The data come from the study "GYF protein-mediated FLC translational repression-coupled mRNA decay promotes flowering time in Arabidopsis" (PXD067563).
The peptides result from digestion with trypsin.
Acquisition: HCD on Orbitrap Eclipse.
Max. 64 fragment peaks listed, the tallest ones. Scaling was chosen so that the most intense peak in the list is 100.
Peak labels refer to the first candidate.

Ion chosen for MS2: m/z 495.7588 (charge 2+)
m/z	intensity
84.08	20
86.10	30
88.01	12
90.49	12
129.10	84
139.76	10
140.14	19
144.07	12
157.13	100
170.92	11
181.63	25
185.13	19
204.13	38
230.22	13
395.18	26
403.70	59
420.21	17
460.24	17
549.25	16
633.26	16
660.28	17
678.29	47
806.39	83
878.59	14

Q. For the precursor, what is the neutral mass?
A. 989.503 Da, from (m/z − 1.00728) × 2.

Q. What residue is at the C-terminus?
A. Lysine (K).

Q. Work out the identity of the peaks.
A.
204.13  y2 +GK
420.21  y4 +SE
549.25  y5 +E
678.29  y6 +E
806.39  y7 +K
403.70  y7^2
460.24  y8^2 +I
185.13  b2 +AI
129.10  y1-H2O
660.28  y6-H2O
395.18  y7-NH3^2
157.13  a2
84.08  imm(K-NH3)
86.10  imm(L/I)

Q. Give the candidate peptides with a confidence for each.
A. AIKEESEGK
ID confidence: very strong